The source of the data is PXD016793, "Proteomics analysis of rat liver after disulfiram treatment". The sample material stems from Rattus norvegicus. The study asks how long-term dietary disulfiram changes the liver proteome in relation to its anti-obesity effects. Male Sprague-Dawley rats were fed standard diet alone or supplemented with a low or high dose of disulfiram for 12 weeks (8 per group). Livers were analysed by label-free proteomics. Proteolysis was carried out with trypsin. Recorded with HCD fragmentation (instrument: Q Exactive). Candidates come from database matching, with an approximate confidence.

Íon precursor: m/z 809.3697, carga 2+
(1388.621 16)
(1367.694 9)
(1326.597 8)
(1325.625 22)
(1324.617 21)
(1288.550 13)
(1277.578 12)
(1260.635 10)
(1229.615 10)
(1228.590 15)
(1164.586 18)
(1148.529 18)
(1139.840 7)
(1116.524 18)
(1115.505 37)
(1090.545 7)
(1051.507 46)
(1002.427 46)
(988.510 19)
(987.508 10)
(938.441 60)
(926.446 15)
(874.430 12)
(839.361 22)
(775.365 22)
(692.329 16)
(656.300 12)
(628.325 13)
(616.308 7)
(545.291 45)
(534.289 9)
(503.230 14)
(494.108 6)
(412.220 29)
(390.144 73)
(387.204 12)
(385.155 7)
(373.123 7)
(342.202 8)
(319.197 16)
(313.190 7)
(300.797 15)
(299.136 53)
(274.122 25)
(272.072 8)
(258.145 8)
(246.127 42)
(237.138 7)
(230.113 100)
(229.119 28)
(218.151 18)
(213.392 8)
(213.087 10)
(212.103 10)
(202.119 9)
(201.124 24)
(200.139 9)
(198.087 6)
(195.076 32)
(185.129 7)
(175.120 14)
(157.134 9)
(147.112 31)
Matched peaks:
m/z 147.112: y1+
m/z 218.151: y2+
m/z 319.197: y3+
m/z 545.291: y5+
m/z 692.329: y6+
m/z 839.361: y7+
m/z 1002.427: y8+
m/z 1115.505: y9+
m/z 1228.590: y10+
m/z 1388.621: y11+
m/z 230.113: b2+
m/z 390.144: b3+
m/z 503.230: b4+
m/z 616.308: b5+
m/z 200.139: y2-H2O+
m/z 201.124: y2-NH3+
m/z 628.325: y6-CH4SO+
m/z 775.365: y7-CH4SO+
m/z 1051.507: y9-CH4SO+
m/z 1164.586: y10-CH4SO+
m/z 1324.617: y11-CH4SO+
m/z 212.103: b2-H2O+
m/z 213.087: b2-NH3+
m/z 202.119: a2+
m/z 246.127: internal C(cam)I-CO
m/z 274.122: internal C(cam)I
m/z 387.204: internal C(cam)IL
m/z 1325.625: y11-CH4SO+ M+1
ID: TQC(cam)ILYM(ox)M(ox)PETAK
Match probability: 0.99
Theoretical neutral mass: 1616.7248 Da; Precursor mass error: +0.0 ppm; Explained intensity: 59%; Bonds covered: 10 of 12; Taxon: Rattus norvegicus